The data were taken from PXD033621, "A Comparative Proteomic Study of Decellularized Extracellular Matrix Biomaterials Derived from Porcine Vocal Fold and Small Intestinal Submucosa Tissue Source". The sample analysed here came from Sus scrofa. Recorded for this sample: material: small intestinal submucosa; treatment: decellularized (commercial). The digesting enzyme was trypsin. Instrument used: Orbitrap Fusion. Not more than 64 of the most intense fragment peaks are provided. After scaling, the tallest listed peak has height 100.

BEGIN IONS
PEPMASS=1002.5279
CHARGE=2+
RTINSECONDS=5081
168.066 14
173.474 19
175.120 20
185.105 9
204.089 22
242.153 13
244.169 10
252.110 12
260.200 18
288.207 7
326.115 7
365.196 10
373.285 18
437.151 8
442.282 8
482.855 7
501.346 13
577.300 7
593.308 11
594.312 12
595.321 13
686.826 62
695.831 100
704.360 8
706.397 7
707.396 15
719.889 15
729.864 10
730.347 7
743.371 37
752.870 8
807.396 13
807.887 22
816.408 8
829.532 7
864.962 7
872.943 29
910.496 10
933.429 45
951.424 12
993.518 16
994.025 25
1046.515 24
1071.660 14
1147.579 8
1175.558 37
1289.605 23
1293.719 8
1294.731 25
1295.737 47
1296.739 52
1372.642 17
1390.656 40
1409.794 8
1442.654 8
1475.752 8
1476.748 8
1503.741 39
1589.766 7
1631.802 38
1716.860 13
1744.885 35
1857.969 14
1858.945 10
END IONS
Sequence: (fo)-RPPGGPGGGGDLENTLQLIK
Match probability: 0.65
Not ruled out: anything else [0.35]
Peak labels: b1 = 185.105 | int(LQ) = 242.153 | y2 = 260.200 | y3 = 373.285 | y4 = 501.346 | b15-H2O^2 = 686.826 | b15^2 = 695.831 | b8 = 704.360 | b9-H2O = 743.371 | b17-H2O^2 = 807.396 | b17-NH3^2 = 807.887 | b17^2 = 816.408 | y7 = 829.532 | b18^2 = 872.943 | y19^2 = 910.496 | b11 = 933.429 | p-NH3^2 = 994.025 | b12 = 1046.515 | y9 = 1071.660 | b13 = 1175.558 | b14 = 1289.605 | b15-H2O = 1372.642 | b15 = 1390.656 | a16 = 1475.752 | a16 M+1 = 1476.748 | b16 = 1503.741 | b17 = 1631.802 | b18 = 1744.885 | b19 = 1857.969